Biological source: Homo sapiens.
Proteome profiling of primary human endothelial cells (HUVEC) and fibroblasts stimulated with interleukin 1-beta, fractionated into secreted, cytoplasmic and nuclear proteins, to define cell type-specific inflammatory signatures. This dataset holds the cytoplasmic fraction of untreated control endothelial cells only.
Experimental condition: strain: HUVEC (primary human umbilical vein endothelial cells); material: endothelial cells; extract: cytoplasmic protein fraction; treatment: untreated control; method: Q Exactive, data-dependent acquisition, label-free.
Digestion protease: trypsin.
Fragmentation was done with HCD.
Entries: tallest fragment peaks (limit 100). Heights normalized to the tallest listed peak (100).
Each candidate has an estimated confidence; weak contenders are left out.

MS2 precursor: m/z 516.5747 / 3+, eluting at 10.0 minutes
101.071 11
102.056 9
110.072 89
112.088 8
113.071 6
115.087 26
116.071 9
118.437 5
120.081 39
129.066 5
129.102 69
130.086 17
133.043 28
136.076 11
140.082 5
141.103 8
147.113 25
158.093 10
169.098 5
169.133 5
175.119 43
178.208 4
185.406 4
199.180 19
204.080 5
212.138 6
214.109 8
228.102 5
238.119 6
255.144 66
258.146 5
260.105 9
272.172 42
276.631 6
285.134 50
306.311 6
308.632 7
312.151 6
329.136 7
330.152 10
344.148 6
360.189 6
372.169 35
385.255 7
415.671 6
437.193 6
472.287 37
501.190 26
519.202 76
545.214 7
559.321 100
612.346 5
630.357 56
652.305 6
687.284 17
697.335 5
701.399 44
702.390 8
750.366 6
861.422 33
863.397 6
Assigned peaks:
175.119: y1
272.172: y2
385.255: y3
472.287: y4
559.321: y5
630.357: y6
701.399: y7
861.422: y8
285.134: b2
372.169: b3
519.202: b4
260.105: b4^2
308.632: b5^2
687.284: b6
344.148: b6^2
158.093: y1-NH3
255.144: y2-NH3
612.346: y6-H2O
501.190: b4-H2O
141.103: internal PA-CO
169.098: internal PA
110.072: Imm-H
112.088: Imm-R-NH3
120.081: Imm-F
133.043: Imm-C(cam)
Suggested sequence: FHSM[Oxidation]PAC[Carbamidomethyl]AASSLPR
ID confidence: 0.99
Calculated mass: 1546.7021 Da
Share of listed intensity explained: 70%
Bonds covered: 12 of 13
Protein: SEC14-like protein 1 (SEC14L1, Q92503)
Position in protein: 638-651
Observed mass: 1546.702 Da
Order not shown by the fragments: F1-H2